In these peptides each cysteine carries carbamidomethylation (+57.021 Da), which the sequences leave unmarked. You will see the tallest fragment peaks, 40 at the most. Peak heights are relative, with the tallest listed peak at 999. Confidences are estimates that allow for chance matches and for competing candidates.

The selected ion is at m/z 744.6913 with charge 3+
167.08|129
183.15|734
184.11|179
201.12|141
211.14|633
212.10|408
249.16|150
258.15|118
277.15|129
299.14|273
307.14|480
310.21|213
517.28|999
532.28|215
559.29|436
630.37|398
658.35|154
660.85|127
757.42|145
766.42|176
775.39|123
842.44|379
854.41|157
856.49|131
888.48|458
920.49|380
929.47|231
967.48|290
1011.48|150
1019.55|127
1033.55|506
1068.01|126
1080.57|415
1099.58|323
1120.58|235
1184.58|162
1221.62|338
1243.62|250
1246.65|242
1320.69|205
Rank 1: PNSVQCYHFGLSPDLPICK (confidence 99%)
Mods: only the fixed ones
Formula: C99H150N26O29S2
Bond coverage: 10 of 18
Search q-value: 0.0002
Protein match: Complement factor H (CFH, P08603)
Fragment ions: 184.11 -> a2; 212.10 -> b2; 258.15 -> int GLS; 299.14 -> b3; 307.14 -> y2; 517.28 -> y4; 630.37 -> y5; 842.44 -> y7; 929.47 -> y8; 967.48 -> y16++; 1068.01 -> y18++; 1099.58 -> y10; 1246.65 -> y11

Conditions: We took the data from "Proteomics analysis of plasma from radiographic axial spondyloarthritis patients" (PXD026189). Species of origin: Homo sapiens. Plasma proteomics of biologic-naive axial spondyloarthritis patients before and during treatment with the TNF inhibitor adalimumab, sampled at baseline, day 3-5, week 2 and week 14. Patients were classified as responders or non-responders by ASAS20 at week 14 to find markers of treatment effect and response. Recorded for this sample: material: depleted plasma; time: baseline; treatment: none (pre-treatment); clinical group: axial spondyloarthritis, non-responder. Enzymatic digestion was performed using trypsin. The mass spectrometer was Q Exactive HF.